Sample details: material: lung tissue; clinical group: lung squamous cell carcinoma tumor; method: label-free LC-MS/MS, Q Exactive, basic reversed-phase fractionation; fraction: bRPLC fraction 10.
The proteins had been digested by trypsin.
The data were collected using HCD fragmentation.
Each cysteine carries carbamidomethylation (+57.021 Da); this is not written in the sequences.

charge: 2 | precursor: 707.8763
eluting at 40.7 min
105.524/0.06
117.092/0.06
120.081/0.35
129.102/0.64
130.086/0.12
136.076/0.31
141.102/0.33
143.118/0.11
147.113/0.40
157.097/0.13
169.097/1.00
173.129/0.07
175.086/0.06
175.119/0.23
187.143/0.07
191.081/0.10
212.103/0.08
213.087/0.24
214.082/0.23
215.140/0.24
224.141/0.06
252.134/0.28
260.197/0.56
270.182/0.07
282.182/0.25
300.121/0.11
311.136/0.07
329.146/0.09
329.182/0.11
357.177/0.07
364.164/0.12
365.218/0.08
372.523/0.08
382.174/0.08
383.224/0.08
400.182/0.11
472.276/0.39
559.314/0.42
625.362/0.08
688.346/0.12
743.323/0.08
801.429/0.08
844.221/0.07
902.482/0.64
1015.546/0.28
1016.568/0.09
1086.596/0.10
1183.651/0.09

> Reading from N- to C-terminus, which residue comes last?
Lysine, i.e. K.

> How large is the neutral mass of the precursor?
First m/z − 1.00728, then × 2: 1413.738 Da.

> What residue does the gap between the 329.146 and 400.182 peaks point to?
The spacing of 71.036 matches alanine (A), whose residue mass is 71.037.

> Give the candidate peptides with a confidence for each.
{"[Carbamyl]-STPAITLESPDIK": "almost certain"}

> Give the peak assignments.
129.102 y1-H2O, 130.086 y1-NH3, 147.113 y1, 214.082 b2-H2O, 260.197 y2, 282.182 int(PAI), 300.121 int(SPD), 311.136 b3-H2O, 329.146 b3, 382.174 b4-H2O, 400.182 b4, 472.276 y4, 559.314 y5, 688.346 y6, 801.429 y7, 902.482 y8, 1086.596 y10, 1183.651 y11